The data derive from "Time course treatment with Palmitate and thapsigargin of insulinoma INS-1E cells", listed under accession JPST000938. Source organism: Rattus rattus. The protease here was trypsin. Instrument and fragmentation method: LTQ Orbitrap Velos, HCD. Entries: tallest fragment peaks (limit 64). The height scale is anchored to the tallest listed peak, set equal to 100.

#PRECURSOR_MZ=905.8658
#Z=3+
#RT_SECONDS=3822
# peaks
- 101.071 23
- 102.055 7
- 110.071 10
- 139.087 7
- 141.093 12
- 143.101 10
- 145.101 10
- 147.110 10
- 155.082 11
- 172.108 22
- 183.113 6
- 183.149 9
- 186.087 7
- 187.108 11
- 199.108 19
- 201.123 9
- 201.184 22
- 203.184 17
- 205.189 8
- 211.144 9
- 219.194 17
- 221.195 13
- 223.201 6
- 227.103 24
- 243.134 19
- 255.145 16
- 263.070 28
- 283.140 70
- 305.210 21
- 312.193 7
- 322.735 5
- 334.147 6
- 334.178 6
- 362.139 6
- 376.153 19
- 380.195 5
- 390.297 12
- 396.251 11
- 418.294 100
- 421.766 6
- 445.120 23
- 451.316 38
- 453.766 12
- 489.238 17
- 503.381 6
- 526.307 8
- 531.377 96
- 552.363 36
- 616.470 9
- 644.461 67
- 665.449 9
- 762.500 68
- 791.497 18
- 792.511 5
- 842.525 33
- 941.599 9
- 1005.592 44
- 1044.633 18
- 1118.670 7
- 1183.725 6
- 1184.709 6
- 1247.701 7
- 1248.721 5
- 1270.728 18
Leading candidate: [iTRAQ8plex]-ILIM[Oxidation]DVIEVVPEPGQPLTK[iTRAQ8plex] - 99%
Formula: C110[13C]14H211N27[15N]2O35S
Bond coverage: 13 of 18
Observed mass: 2714.576 Da
Order taken from the database: D5-V6, P11-E12, P13-Q15
Fragment ions:
- 451.32: y1 +K[iTRAQ8plex]
- 552.36: y2 +T
- 665.45: y3 +L
- 762.50: y4 +P
- 1044.63: y7 +PGQ
- 1270.73: y9 +PE
- 418.29: b1 +[iTRAQ8plex]-I
- 531.38: b2 +L
- 644.46: b3 +I
- 791.50: b4 +M[Oxidation]
- 1005.59: b6 +DV
- 1118.67: b7 +I
- 1247.70: b8 +E
- 842.53: b5-CH4SO
- 941.60: b6-CH4SO
- 1183.73: b8-CH4SO
- 390.30: a1
- 503.38: a2
- 616.47: a3
- 155.08: int. PG
- 183.15: int. PL-CO
- 186.09: int. GQ
- 199.11: int. PE-CO
- 211.14: int. PL
- 227.10: int. PE
- 243.13: int. IE
- 263.07: int. M[Oxidation]D
- 283.14: int. PGQ
- 312.19: int. PLT
- 362.14: int. M[Oxidation]DV
- 376.15: int. IM[Oxidation]D
- 380.20: int. PGQP
- 489.24: int. LIM[Oxidation]D
- 101.07: Q immonium
- 102.06: E immonium
- 305.21: intact tag
- 792.51: b4 M+1
- 1184.71: b8-CH4SO M+1
- 1248.72: b8 M+1